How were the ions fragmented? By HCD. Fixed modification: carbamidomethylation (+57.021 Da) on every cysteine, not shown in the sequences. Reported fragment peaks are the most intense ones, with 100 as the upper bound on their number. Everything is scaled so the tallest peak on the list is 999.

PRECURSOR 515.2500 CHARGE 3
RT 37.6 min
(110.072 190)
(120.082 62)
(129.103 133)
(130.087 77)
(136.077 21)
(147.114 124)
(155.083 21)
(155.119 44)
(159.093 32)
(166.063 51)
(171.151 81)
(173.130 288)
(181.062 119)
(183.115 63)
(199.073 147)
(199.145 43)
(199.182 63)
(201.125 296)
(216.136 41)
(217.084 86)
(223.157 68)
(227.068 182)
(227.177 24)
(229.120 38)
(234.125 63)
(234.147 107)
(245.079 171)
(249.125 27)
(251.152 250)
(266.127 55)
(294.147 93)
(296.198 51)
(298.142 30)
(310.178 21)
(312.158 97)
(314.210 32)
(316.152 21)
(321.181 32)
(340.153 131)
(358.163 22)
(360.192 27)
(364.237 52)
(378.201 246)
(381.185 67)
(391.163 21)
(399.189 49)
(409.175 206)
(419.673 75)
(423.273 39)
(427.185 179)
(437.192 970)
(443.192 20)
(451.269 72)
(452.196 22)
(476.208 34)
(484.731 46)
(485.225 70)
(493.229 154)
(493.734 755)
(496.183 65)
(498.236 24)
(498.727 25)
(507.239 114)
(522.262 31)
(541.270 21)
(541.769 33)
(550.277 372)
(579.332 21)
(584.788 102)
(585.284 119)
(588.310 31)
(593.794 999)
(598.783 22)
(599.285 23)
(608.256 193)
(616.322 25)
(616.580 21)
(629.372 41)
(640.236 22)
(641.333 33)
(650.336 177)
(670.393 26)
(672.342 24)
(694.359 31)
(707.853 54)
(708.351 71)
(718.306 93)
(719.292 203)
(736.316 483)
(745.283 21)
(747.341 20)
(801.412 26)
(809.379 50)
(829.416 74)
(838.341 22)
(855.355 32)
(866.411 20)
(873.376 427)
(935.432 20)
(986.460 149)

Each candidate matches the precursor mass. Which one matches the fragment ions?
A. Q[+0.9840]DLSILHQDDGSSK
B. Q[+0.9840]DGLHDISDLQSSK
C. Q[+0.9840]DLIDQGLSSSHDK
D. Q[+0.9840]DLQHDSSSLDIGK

Choose A, Q[+0.9840]DLSILHQDDGSSK.

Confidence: 0.99
Identified fragments:
- H immonium, 110.072
- y1-H2O, 129.103
- y1-NH3, 130.087
- y1, 147.114
- internal LS-CO, 173.130
- internal LS-H2O, 183.115
- internal IL-CO, 199.182
- internal LS, 201.125
- y2-H2O, 216.136
- a2, 217.084
- internal LH-CO, 223.157
- b2-H2O, 227.068
- internal IL, 227.177
- internal DL, 229.120
- y2, 234.147
- b2, 245.079
- internal LH, 251.152
- internal HQ, 266.127
- internal LSI-H2O, 296.198
- internal DLS-H2O, 298.142
- internal LSI, 314.210
- internal DLS, 316.152
- y3, 321.181
- b3-H2O, 340.153
- b3, 358.163
- y4-H2O, 360.192
- internal ILH, 364.237
- y4, 378.201
- b4-H2O, 427.185
- y8++, 437.192
- internal SILH, 451.269
- y5-NH3, 476.208
- y9-H2O++, 484.731
- y9-NH3++, 485.225
- y5, 493.229
- y9++, 493.734
- internal HQDD, 496.183
- y10-H2O++, 541.270
- y10++, 550.277
- y11-H2O++, 584.788
- y11-NH3++, 585.284
- y11++, 593.794
- y6, 608.256
- y12-H2O++, 641.333
- y12++, 650.336
- y13++, 707.853
- y13++ isotope, 708.351
- y7-H2O, 718.306
- y7-NH3, 719.292
- y7, 736.316
- y8, 873.376
- y9, 986.460